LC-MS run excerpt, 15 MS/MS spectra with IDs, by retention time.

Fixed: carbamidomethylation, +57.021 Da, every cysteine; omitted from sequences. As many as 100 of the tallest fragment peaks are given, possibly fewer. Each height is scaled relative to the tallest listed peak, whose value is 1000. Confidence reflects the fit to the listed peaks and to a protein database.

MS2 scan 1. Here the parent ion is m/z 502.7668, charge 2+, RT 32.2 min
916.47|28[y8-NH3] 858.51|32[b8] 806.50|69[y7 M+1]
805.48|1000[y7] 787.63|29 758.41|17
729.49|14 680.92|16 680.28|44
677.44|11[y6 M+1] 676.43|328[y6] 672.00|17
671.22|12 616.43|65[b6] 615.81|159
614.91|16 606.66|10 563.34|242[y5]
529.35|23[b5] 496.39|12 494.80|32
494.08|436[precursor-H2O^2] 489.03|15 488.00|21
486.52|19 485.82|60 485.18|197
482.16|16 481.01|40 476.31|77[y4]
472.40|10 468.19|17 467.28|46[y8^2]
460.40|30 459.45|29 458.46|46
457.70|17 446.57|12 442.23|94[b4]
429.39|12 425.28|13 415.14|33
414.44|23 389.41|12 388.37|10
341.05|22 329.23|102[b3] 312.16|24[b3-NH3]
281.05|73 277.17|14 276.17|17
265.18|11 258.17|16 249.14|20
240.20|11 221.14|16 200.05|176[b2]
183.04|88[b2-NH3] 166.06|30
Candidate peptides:
1. AQELSSLEK | 0.99
Mods: none
Molecular formula: C42H73N11O17
Precursor error: +0.5 ppm
Intensity explained: 70%
Backbone bonds with an ion: 7 of 8
Source protein: Iron-uptake system-binding protein (feuA, P40409)
Position in protein: 233-241
Order not shown by the fragments: L7-E8

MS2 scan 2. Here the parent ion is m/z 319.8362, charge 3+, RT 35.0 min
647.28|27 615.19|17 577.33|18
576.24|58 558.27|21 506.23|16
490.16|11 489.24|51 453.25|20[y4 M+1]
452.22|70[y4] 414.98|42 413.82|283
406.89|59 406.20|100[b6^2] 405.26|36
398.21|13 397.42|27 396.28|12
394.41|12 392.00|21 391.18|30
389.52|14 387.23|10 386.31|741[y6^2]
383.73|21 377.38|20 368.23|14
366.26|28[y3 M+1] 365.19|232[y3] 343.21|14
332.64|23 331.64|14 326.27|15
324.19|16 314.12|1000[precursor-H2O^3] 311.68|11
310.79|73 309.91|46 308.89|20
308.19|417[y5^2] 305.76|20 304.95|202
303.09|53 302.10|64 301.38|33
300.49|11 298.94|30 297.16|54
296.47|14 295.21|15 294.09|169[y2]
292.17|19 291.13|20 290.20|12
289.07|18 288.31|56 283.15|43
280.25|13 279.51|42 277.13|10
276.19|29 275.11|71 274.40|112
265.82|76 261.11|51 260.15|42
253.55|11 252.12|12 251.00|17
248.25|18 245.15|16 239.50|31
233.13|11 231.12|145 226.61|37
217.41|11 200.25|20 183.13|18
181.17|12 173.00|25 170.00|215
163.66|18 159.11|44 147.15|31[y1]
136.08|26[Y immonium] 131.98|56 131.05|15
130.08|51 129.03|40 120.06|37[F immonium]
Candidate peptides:
1. WRYSAFK | 0.99
Mods: none
Molecular formula: C47H64N12O10
Precursor error: -0.1 ppm
Intensity explained: 49%
Backbone bonds with an ion: 6 of 6
Source protein: Isochorismatase (dhbB, P45743)
Position in protein: 124-130
Order not shown by the fragments: none

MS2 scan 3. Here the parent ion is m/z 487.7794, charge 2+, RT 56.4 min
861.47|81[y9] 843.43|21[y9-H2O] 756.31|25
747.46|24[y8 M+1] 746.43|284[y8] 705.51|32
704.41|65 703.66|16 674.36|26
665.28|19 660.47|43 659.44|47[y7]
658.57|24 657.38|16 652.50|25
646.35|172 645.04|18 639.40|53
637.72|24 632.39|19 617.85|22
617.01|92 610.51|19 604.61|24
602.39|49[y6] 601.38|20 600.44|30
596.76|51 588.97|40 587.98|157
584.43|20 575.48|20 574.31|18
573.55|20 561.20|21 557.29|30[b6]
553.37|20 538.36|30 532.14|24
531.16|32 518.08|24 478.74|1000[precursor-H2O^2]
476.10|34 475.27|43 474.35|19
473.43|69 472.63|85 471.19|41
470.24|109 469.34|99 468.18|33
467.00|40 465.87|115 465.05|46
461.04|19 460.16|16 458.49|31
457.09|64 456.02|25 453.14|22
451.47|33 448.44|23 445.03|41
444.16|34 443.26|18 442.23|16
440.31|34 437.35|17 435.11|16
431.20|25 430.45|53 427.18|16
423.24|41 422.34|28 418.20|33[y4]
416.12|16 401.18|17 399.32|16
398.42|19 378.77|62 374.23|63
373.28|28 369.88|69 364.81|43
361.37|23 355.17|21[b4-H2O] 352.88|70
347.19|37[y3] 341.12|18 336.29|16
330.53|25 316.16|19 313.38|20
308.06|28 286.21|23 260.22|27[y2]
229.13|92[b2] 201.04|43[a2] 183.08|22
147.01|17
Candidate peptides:
1. IDSGLAASLK | 0.99
Mods: none
Molecular formula: C42H75N11O15
Precursor error: -0.2 ppm
Intensity explained: 36%
Backbone bonds with an ion: 7 of 9
Source protein: Transcription-repair-coupling factor (mfd, P37474)
Position in protein: 243-252
Order not shown by the fragments: L5-A6, L9-K10

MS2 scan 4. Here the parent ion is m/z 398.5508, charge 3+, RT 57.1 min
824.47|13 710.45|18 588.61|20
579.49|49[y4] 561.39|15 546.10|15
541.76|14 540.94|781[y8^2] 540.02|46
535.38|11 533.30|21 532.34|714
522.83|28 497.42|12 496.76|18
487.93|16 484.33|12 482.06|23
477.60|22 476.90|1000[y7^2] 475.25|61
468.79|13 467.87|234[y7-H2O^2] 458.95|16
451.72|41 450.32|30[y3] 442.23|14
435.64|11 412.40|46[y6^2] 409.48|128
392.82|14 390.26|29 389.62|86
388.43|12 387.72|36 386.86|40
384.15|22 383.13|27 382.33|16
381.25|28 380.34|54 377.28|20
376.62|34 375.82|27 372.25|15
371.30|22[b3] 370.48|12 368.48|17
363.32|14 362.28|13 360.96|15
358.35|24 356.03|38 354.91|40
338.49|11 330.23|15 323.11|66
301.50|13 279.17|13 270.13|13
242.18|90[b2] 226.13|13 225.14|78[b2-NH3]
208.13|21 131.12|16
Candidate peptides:
1. IQELMERFK | 0.99
Mods: none
Molecular formula: C53H88N14O15S
Precursor error: +2.6 ppm
Intensity explained: 52%
Backbone bonds with an ion: 5 of 8
Source protein: Succinate dehydrogenase flavoprotein subunit (sdhA, P08065)
Position in protein: 479-487
Order not shown by the fragments: L4-M5, R7-K9

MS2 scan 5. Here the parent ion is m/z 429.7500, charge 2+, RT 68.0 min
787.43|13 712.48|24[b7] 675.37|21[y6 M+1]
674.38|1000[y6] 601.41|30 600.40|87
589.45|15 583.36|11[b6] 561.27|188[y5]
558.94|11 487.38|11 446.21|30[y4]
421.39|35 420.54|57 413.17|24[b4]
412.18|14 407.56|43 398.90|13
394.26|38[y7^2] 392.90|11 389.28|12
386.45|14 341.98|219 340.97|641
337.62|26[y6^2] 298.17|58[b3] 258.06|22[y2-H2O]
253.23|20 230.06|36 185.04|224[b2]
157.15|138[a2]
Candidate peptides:
1. ALLDGIEK | 0.99
Mods: none
Molecular formula: C38H67N9O13
Precursor error: -0.4 ppm
Intensity explained: 58%
Backbone bonds with an ion: 6 of 7
Source protein: Uncharacterized protein YqaP (yqaP, P45913)
Position in protein: 219-226
Order not shown by the fragments: G5-I6

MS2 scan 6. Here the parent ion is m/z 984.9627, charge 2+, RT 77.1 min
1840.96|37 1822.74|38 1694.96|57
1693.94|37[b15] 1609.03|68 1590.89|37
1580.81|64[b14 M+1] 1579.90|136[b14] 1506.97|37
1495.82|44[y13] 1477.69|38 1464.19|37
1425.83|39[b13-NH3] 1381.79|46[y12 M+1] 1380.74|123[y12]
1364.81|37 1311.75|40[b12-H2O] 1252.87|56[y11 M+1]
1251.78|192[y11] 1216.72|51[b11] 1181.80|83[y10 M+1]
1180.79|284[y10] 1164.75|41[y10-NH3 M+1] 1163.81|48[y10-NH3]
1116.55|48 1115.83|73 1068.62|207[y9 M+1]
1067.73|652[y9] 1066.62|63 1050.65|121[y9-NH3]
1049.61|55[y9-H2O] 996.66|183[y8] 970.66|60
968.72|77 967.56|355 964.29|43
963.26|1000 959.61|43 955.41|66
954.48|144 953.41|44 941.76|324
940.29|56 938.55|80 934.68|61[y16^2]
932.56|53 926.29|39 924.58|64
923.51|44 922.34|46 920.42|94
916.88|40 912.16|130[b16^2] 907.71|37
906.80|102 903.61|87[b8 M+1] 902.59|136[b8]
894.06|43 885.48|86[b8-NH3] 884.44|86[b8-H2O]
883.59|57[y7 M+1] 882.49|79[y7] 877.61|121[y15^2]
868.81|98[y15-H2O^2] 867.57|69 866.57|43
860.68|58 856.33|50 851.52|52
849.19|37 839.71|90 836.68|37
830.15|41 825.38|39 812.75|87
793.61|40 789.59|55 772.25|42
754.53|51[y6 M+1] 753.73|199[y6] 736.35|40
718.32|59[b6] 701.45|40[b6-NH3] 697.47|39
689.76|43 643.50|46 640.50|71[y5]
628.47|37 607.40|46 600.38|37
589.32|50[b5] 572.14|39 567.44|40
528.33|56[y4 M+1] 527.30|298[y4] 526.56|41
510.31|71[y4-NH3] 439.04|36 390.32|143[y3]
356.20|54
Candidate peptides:
1. TNEEDEALANELIHNEK | 0.99
Mods: none
Molecular formula: C81H129N23O34
Precursor error: +1.8 ppm
Intensity explained: 49%
Backbone bonds with an ion: 15 of 16
Source protein: Aminodeoxychorismate synthase component 1 (pabB, P28820)
Position in protein: 291-307
Order not shown by the fragments: none

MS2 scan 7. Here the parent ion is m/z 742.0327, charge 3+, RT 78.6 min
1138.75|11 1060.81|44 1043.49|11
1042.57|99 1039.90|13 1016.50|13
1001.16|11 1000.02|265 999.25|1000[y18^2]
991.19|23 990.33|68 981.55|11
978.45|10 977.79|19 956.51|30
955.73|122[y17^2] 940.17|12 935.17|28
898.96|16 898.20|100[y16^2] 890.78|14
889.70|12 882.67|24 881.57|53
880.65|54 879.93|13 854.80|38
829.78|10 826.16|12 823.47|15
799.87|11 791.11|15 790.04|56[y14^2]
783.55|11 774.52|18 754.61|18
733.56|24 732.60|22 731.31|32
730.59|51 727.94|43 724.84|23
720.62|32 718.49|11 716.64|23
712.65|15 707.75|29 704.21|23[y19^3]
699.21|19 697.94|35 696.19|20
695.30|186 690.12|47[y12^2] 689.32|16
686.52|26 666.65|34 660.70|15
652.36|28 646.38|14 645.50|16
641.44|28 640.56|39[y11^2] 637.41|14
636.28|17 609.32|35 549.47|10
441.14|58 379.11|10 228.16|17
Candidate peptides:
1. NISDSEAEVSRFDEAIARSK | 0.99
Mods: none
Molecular formula: C92H150N28O36
Precursor error: -0.2 ppm
Intensity explained: 42%
Backbone bonds with an ion: 7 of 19
Source protein: Phosphoenolpyruvate-protein phosphotransferase (ptsI, P08838)
Position in protein: 32-51
Order not shown by the fragments: S5-E6, A7-E8, S10-K20

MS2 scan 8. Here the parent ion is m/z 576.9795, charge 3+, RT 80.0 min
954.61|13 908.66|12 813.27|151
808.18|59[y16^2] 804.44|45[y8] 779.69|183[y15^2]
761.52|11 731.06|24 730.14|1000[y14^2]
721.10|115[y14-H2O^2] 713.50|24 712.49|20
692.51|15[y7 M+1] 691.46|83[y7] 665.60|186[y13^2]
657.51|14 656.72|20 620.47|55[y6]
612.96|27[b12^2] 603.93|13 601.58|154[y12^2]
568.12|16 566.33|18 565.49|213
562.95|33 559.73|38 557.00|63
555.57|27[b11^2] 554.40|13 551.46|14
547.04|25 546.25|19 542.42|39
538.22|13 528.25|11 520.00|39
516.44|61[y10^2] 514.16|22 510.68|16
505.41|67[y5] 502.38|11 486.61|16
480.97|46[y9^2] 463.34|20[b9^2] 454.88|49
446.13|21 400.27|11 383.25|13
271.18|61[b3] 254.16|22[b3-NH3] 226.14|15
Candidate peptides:
1. NGVEQGLARIADGTLSK | 0.99
Mods: none
Molecular formula: C72H125N23O26
Precursor error: +0.0 ppm
Intensity explained: 68%
Backbone bonds with an ion: 11 of 16
Source protein: Isochorismate synthase DhbC (dhbC, P45744)
Position in protein: 129-145
Order not shown by the fragments: G6-L7, G13-K17

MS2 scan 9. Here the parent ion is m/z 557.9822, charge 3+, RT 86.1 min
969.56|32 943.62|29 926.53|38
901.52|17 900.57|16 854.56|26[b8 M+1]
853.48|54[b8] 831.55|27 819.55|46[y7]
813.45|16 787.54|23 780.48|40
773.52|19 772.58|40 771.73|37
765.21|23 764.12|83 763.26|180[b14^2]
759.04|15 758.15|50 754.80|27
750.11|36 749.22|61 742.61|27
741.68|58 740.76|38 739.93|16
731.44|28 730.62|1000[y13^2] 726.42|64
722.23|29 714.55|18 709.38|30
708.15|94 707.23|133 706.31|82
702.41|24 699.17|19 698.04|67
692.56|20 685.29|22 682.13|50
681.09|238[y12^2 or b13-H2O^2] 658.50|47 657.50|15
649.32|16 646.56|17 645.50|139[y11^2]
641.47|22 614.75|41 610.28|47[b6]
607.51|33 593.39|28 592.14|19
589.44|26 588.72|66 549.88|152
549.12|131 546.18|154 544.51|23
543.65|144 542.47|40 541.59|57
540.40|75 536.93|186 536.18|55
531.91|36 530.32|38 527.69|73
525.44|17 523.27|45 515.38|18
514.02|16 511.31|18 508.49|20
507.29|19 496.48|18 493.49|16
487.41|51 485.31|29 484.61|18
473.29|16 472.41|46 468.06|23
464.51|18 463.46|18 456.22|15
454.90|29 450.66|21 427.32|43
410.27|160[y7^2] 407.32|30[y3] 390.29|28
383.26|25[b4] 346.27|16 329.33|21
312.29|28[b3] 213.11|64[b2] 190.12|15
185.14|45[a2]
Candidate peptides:
1. VIVAINKDPEADIFK | 0.99
Mods: none
Molecular formula: C77H126N18O23
Precursor error: +0.3 ppm
Intensity explained: 37%
Backbone bonds with an ion: 7 of 14
Source protein: Electron transfer flavoprotein subunit alpha (etfA, P94551)
Position in protein: 283-297
Order not shown by the fragments: V1-I2, I5-N6, K7-D8, P9-D12, I13-F14

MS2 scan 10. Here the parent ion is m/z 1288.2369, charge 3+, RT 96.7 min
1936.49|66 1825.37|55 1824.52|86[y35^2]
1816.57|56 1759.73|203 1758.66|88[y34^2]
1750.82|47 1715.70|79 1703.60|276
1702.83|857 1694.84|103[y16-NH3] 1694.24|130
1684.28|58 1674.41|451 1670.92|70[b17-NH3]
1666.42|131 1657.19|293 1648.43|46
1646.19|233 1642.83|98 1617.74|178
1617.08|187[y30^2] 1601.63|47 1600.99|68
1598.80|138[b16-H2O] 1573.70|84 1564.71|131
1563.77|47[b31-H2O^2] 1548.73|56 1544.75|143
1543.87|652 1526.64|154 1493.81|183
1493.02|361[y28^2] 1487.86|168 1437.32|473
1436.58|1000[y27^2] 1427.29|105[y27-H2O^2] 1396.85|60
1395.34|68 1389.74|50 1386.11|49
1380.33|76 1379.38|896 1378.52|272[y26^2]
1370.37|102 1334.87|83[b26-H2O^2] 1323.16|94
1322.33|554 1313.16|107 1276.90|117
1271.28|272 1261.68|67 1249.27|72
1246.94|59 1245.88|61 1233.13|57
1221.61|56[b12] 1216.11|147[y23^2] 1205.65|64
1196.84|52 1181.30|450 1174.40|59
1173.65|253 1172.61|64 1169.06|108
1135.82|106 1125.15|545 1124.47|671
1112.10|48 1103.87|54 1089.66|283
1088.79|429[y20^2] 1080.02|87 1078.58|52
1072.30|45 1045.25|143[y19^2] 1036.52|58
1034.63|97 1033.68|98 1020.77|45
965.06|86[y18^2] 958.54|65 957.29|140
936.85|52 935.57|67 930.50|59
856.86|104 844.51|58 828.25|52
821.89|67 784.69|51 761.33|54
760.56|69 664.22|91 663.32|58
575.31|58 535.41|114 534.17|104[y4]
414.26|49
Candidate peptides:
1. QSMLGGGFTIDNPNAIASCGCGSSFRTATNAGKPEEC | 0.90
Mods: only the fixed ones
Molecular formula: C157H248N48O58S4
Precursor error: +1.9 ppm
Intensity explained: 22%
Backbone bonds with an ion: 12 of 36
Source protein: Uncharacterized protein SufA (sufA, O32113)
Position in protein: 84-120
Order not shown by the fragments: Q1-S2, L4-G7, F8-T9, P13-N14, A15-A17, G20-K33, P34-C37

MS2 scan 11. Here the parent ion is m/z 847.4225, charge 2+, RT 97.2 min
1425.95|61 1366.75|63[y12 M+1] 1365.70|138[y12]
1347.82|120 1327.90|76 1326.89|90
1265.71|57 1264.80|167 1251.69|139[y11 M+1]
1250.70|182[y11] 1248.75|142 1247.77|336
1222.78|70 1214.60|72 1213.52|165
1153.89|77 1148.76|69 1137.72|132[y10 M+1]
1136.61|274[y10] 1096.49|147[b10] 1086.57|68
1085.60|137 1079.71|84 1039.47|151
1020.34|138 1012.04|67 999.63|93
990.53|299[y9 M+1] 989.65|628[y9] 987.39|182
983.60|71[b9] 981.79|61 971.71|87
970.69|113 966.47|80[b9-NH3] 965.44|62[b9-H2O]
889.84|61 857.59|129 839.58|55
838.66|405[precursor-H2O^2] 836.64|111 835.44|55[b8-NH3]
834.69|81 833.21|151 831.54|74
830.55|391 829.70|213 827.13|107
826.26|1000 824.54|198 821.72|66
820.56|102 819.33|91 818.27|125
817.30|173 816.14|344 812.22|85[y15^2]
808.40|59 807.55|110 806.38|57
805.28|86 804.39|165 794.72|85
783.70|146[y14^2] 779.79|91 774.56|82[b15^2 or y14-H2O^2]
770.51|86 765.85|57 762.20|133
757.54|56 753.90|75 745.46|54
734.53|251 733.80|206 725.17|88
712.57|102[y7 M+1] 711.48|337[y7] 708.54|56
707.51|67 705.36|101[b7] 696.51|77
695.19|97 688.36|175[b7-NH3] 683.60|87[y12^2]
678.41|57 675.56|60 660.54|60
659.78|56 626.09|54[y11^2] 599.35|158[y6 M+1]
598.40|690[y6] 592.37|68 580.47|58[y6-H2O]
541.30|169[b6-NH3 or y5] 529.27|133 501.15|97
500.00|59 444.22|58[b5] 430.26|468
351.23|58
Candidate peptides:
1. AGVTDNFFMIGGHSLK | 0.99
Mods: none
Molecular formula: C76H116N20O22S
Precursor error: +0.6 ppm
Intensity explained: 35%
Backbone bonds with an ion: 8 of 15
Source protein: Surfactin synthase subunit 2 (srfAB, Q04747)
Position in protein: 986-1001
Order not shown by the fragments: V3-T4, F8-M9, G11-K16

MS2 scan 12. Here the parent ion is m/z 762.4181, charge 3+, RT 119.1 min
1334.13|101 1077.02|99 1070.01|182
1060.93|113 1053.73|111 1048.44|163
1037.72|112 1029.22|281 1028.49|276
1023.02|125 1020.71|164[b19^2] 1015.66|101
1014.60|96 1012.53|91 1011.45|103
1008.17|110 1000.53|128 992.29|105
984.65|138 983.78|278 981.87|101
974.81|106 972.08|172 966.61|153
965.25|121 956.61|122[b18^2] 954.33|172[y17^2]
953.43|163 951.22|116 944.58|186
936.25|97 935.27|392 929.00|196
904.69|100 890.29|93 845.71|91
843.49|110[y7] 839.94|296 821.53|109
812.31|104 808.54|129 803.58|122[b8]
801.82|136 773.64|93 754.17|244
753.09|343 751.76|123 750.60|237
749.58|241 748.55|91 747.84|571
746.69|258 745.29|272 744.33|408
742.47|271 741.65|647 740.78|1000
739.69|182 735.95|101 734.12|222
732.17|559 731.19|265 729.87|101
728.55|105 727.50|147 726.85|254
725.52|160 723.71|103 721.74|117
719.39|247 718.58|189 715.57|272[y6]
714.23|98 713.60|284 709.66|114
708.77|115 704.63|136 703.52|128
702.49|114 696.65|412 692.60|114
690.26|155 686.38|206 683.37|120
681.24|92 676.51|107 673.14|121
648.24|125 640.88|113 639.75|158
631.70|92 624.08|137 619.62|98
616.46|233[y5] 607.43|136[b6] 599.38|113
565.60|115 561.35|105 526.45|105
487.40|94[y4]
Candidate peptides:
1. LAPPEVPVPQDVAEQVEIQVK | 0.90
Mods: none
Molecular formula: C103H169N25O33
Precursor error: +0.4 ppm
Intensity explained: 8%
Backbone bonds with an ion: 9 of 20
Source protein: tRNA uridine 5-carboxymethylaminomethyl modification enzyme MnmG (mnmG, P25812)
Position in protein: 526-546
Order not shown by the fragments: L1-P4, E5-V6, P7-V8, P9-E14, V20-K21

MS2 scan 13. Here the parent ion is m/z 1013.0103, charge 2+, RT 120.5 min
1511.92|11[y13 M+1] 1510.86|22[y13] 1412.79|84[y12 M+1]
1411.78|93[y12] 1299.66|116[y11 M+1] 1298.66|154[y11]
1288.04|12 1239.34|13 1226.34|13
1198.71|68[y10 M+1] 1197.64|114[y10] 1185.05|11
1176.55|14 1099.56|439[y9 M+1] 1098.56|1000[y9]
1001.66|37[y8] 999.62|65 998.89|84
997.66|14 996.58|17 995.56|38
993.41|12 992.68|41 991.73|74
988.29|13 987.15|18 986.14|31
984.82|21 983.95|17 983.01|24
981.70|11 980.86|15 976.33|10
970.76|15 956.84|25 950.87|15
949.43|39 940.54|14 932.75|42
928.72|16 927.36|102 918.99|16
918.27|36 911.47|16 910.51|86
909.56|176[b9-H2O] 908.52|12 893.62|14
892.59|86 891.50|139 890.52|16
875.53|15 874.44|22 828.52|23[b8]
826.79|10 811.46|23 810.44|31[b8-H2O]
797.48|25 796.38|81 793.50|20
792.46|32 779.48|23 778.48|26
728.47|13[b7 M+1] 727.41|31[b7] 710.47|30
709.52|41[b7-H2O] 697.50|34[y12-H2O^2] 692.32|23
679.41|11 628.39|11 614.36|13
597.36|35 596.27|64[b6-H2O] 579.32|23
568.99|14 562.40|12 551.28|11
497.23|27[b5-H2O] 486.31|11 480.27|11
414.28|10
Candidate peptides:
1. SIANEVITVPFNDIDSYK | 0.90
Mods: none
Molecular formula: C91H141N21O31
Precursor error: -2.1 ppm
Intensity explained: 60%
Backbone bonds with an ion: 6 of 17
Source protein: Glutamate-1-semialdehyde 2,1-aminomutase 2 (gsaB, P71084)
Position in protein: 173-190
Order not shown by the fragments: S1-E5, F11-K18

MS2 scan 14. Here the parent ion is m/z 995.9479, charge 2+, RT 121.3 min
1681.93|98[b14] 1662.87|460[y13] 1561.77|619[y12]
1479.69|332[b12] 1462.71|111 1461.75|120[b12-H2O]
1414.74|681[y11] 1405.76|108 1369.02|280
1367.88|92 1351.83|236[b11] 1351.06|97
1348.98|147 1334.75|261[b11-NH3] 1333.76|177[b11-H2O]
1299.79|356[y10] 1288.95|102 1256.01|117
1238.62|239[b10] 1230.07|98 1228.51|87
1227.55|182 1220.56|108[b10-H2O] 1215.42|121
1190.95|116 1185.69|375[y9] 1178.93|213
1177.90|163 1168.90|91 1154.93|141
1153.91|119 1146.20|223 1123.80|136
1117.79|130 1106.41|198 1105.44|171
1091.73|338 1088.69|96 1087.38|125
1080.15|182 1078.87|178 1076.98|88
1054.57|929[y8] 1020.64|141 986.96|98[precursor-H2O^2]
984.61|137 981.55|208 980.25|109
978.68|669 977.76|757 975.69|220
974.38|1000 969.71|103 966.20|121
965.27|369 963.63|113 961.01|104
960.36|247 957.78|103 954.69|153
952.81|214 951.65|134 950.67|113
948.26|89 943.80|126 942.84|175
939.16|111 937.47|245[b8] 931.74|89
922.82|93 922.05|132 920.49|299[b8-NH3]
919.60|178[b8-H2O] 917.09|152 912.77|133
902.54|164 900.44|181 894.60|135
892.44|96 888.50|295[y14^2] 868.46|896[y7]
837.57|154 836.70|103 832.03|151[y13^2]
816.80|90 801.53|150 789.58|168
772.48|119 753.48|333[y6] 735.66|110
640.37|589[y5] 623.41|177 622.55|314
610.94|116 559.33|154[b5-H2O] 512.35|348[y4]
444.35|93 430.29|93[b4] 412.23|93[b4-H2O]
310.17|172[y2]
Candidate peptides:
1. TNLTFDNMWDIQSDYK | 0.99
Mods: none
Molecular formula: C88H127N21O30S
Precursor error: +1.7 ppm
Intensity explained: 42%
Backbone bonds with an ion: 12 of 15
Order not shown by the fragments: T1-N2, S13-D14, Y15-K16

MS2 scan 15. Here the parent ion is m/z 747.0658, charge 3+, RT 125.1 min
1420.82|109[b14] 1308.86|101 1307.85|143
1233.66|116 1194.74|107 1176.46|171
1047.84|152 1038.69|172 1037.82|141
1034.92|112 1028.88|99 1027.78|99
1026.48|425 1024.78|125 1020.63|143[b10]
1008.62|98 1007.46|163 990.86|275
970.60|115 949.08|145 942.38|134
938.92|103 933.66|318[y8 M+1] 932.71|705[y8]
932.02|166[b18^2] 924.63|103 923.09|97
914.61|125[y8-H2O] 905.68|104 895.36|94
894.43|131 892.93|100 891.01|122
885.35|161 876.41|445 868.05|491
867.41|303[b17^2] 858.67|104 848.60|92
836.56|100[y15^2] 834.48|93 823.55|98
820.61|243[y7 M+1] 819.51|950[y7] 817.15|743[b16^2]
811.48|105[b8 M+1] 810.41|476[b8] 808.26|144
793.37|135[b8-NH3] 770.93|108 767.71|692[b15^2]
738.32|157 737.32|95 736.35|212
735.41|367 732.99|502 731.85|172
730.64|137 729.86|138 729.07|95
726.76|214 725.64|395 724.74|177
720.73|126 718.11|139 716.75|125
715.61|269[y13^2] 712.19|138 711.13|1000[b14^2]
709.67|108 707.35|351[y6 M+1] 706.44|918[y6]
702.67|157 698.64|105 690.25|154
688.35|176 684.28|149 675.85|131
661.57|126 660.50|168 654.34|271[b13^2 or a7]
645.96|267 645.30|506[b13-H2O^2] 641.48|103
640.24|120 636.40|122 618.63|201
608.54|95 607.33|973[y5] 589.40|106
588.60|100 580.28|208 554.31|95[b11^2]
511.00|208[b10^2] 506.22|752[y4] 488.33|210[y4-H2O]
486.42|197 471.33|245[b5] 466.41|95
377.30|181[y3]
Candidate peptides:
1. AVADNPNQPLSSLLLVTETEK | 0.99
Mods: none
Molecular formula: C97H163N25O35
Precursor error: +0.5 ppm
Intensity explained: 49%
Backbone bonds with an ion: 11 of 20
Source protein: Surfactin synthase subunit 2 (srfAB, Q04747)
Position in protein: 2503-2523
Order not shown by the fragments: A1-N5, N7-Q8, P9-L10, S12-L13, T19-K21

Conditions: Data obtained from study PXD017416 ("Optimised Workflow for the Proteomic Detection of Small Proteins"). Material from Bacillus subtilis subsp. subtilis str. 168 was analysed. Sample conditions: strain: 168 trp+; material: cells; extract: Lys-C digest; method: LTQ Orbitrap Elite, CID. Fragmentation used: CID. Fragment m/z values are accurate only to about 0.5.